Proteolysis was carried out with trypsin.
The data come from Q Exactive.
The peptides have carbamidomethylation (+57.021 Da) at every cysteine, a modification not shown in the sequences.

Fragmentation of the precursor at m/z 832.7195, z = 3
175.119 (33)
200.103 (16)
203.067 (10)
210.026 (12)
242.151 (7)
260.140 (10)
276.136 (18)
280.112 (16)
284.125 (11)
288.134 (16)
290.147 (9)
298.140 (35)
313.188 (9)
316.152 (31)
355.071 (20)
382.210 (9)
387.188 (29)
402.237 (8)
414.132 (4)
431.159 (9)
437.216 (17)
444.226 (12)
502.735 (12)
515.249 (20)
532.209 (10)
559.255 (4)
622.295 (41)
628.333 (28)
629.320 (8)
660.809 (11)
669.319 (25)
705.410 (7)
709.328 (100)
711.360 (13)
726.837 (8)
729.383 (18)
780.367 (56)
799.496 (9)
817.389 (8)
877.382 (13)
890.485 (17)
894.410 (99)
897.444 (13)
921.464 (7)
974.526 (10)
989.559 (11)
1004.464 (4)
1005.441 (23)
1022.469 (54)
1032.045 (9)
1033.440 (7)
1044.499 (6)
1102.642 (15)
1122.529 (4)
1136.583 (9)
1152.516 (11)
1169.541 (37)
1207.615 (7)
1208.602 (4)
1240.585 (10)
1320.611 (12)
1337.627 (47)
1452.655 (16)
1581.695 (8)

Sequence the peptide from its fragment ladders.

The 3+ precursor ion, m/z 832.7195, has neutral mass 2495.137 Da.

Beginning at water plus a proton (19.018), read the y ions from the C-terminus:
y1 175.119: +156.101 = R
y2 290.147: +115.028 = D
y3 437.216: +147.069 = F
y5 622.295: +185.079 = possibly A + N, or G + Q
y6 709.328: +87.033 = S
y7 780.367: +71.039 = A
y8 894.410: +114.043 = N
y9 1022.469: +128.059 = Q
y10 1169.541: +147.072 = F
y11 1240.585: +71.044 = A
y12 1337.627: +97.042 = P
y13 1452.655: +115.028 = D
y14 1581.695: +129.040 = E
Delta (MH+ - last y): 914.45 = a gap (residues unknown)

We read the b series from the N-terminus, starting from a proton (1.007):
b2 203.067: +202.060 = possibly A + M, or D + S
b3 316.152: +113.085 = L/I
b4 387.188: +71.036 = A
b5 515.249: +128.061 = Q
b6 628.333: +113.084 = L/I
b7 729.383: +101.050 = T
b9 1044.499: +315.116 = possibly E + W

Joining the ladders at b 729.383 and y 1581.695: 186.07 = W

Partial sequence: {202.060}LAQLTWEDPAFQNAS{185.079}FDR. I and L are not distinguished.

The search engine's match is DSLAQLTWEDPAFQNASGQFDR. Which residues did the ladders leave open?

202.060 = DS (calculated 202.059)
185.079 = GQ (calculated 185.080)
Calculated mass 2495.135 Da; observed 2495.137 Da.

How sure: very high
Labelled peaks: 175.119: y1, 200.103: internal AQ, 203.067: b2, 242.151: internal QL, 260.140: internal TW-CO, 276.136: internal FQ, 284.125: internal DPA, 288.134: internal TW, 290.147: y2, 298.140: b3-H2O, 313.188: internal LAQ, 316.152: b3, 387.188: b4, 431.159: internal WED, 437.216: y3, 444.226: internal PAFQ, 502.735: y9-H2O++, 515.249: b5, 532.209: internal TWED, 622.295: y5, 628.333: b6, 660.809: y12-NH3++, 669.319: y12++, 709.328: y6, 726.837: y13++, 729.383: b7, 780.367: y7, 877.382: y8-NH3, 894.410: y8, 897.444: b8-H2O, 1004.464: y9-H2O, 1005.441: y9-NH3, 1022.469: y9, 1044.499: b9, 1152.516: y10-NH3, 1169.541: y10, 1240.585: y11, 1320.611: y12-NH3, 1337.627: y12, 1452.655: y13, 1581.695: y14